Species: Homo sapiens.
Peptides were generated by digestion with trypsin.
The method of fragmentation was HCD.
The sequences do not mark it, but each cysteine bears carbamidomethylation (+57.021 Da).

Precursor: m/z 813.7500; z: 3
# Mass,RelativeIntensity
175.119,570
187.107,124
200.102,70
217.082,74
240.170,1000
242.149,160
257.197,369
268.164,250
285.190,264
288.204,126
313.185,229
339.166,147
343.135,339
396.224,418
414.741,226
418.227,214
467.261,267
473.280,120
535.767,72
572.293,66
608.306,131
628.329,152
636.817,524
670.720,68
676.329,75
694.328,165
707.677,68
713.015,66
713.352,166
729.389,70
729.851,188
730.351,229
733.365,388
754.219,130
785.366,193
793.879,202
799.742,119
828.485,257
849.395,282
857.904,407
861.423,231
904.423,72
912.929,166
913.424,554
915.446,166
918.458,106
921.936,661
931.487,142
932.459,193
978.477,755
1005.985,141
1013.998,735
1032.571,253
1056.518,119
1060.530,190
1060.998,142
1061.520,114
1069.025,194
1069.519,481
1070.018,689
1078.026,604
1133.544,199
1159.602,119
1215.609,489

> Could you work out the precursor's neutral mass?
2438.228 Da [(m/z − 1.00728) × 3].

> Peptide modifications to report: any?
Yes, namely carbamylation on the N-terminus.

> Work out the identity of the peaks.
- y1, 175.119
- y4, 473.280
- y7, 828.485
- y7^2+, 414.741
- y10^2+, 572.293
- y11^2+, 636.817
- y12^2+, 694.328
- y13^2+, 729.851
- y14^2+, 793.879
- y15^2+, 857.904
- y16^2+, 921.936
- y17^2+, 978.477
- y18^2+, 1013.998
- y18^3+, 676.329
- y19^2+, 1078.026
- b2, 285.190
- b19^2+, 1069.025
- y14-NH3^2+, 785.366
- y15-NH3^2+, 849.395
- y16-H2O^2+, 912.929
- y16-NH3^2+, 913.424
- y19-NH3^2+, 1069.519
- b2-NH3, 268.164
- b3-NH3, 396.224
- b4-NH3, 467.261
- b19-NH3^2+, 1060.530
- a2, 257.197
- int. QA, 200.102
- int. IQ, 242.149
- int. IQA, 313.185
- y13^2+ isotope, 730.351
- y19-NH3^2+ isotope, 1070.018

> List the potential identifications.
[Carbamyl]-KIQALQQQADEAEDRAQGLQR
How sure: near certain